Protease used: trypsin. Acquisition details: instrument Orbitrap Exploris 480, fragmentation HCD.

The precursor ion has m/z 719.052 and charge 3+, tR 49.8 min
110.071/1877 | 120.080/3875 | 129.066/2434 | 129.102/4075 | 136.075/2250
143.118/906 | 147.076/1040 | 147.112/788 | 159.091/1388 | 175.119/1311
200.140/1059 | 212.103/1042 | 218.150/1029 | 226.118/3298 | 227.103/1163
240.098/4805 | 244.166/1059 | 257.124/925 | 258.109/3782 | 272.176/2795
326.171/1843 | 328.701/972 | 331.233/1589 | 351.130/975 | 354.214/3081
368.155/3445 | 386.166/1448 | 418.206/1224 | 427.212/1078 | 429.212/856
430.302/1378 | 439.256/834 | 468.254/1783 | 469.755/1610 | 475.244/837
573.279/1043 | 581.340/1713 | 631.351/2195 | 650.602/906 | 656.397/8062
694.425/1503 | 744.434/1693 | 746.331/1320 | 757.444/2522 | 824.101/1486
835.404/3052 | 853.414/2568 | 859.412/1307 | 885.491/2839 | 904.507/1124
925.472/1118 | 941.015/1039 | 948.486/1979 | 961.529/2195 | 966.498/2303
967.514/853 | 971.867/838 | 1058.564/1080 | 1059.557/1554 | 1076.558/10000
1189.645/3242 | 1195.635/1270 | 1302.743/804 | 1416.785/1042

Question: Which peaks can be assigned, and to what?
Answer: 147.112 -> y_1+ +K; 218.150 -> y_2+ +A; 331.233 -> y_3+ +L; 430.302 -> y_4+ +V; 656.397 -> y_6+ +PE; 328.701 -> y_6++; 757.444 -> y_7+ +T; 904.507 -> y_8+ +F; 961.529 -> y_9+ +G; 1076.558 -> y_10+ +N[Deamidated]; 1189.645 -> y_11+ +L; 1416.785 -> y_13+ +NI; 885.491 -> y_16++ +PQK; 258.109 -> b_2+ +EQ; 386.166 -> b_3+ +Q; 853.414 -> b_7+; 427.212 -> b_7++; 966.498 -> b_8+ +I; 129.102 -> y_1-H2O+; 200.140 -> y_2-H2O+; 941.015 -> y_17-NH3++; 240.098 -> b_2-H2O+; 368.155 -> b_3-H2O+; 835.404 -> b_7-H2O+; 418.206 -> b_7-H2O++; 948.486 -> b_8-H2O+; 475.244 -> b_8-NH3++; 226.118 -> internal QP; 227.103 -> internal PE; 257.124 -> internal QQ; 326.171 -> internal PEV; 354.214 -> internal PQK; 439.256 -> internal PEVL; 468.254 -> internal PQKN; 581.340 -> internal PQKNI; 694.425 -> internal PQKNIL; 120.080 -> imm F

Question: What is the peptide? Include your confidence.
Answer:
1. EQQPQKNILN[Deamidated]GFTPEVLAK: near certain, 99%

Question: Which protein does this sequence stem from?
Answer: Cruciferin BnC1 (BnC1, P33523, Brassica napus), residues 235 to 253 (other genes whose proteins hold it: 8).

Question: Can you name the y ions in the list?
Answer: y1, y2, y3, y4, y6, y7, y8, y9, y10, y11, y13 and y16.